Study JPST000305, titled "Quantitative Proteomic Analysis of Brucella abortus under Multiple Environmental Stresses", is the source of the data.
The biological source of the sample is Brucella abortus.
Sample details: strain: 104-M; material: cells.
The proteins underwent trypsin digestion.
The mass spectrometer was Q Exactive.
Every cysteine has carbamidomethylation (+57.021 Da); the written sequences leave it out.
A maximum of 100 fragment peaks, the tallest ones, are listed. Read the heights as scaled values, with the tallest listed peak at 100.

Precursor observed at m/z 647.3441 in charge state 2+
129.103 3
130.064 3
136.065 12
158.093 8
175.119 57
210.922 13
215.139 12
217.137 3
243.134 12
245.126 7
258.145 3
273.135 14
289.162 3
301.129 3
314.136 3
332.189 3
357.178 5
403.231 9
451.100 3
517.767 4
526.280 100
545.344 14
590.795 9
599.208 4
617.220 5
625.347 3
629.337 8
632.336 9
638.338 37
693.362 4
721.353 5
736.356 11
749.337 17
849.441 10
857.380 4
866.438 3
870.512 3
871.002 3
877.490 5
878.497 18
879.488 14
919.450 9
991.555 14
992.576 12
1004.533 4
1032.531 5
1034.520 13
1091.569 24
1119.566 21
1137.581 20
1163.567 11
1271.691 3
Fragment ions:
  175.119 y1
  545.344 y5
  526.280 y10^2
  590.795 y11^2
  243.134 b2
  357.178 b3
  749.337 b7
  919.450 b9
  1032.531 b10
  1119.566 b11
  158.093 y1-NH3
  245.126 y2-NH3
  736.356 y7-NH3
  849.441 y8-NH3
  1034.520 y10-NH3
  517.767 y10-NH3^2
  1163.567 y11-NH3
  215.139 a2
  721.353 a7
  1004.533 a10
  1091.569 a11
  638.338 p-H2O^2
Shortlist:
#1 IENALGEAVLSR and a sodium ion in place of a proton (+21.982 Da), position not fixed by the fragments: 90%
Organism: Brucella abortus
Observed mass: 1292.674 Da